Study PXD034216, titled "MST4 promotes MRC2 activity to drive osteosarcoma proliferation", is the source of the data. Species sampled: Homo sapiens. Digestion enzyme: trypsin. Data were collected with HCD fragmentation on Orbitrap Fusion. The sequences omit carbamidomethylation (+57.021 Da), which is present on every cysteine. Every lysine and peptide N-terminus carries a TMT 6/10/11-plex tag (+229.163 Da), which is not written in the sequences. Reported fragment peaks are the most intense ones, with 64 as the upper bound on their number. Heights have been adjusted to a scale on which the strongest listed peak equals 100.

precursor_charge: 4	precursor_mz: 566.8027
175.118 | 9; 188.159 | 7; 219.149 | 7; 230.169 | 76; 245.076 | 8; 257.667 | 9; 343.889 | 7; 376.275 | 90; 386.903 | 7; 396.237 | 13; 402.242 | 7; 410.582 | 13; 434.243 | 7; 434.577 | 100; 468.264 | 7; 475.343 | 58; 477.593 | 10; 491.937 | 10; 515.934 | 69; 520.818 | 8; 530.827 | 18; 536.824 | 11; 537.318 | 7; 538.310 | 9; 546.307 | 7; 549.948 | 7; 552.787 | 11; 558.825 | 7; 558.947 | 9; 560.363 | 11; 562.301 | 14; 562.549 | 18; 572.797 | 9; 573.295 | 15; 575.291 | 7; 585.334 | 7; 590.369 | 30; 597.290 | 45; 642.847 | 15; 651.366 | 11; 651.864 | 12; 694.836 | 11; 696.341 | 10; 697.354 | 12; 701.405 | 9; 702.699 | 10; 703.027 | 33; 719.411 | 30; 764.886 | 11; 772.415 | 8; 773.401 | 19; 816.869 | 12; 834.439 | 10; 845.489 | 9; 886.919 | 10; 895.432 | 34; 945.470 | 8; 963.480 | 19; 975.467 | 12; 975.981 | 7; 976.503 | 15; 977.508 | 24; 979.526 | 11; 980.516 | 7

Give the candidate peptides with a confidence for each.
QRGEKEDEDEDVK - very high, 99%

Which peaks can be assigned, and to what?
230.169 (cleaved tag) | 245.076 (internal ED) | 257.667 (b2^2) | 376.275 (y1) | 396.237 (b6^3) | 434.577 (b7^3) | 475.343 (y2) | 477.593 (b8^3) | 515.934 (b9^3) | 520.818 (b5-NH3^2) | 558.947 (b10^3) | 562.301 (precursor-H2O^4) | 562.549 (precursor-NH3^4) | 585.334 (b6-NH3^2) | 590.369 (y3) | 597.290 (b11^3) | 642.847 (b7-NH3^2) | 651.366 (b7^2) | 651.864 (b7^2 M+1) | 701.405 (y4-H2O) | 719.411 (y4) | 764.886 (b9-NH3^2) | 773.401 (b9^2) | 834.439 (y5) | 886.919 (b11-NH3^2) | 895.432 (b11^2) | 945.470 (y6-H2O) | 963.480 (y6)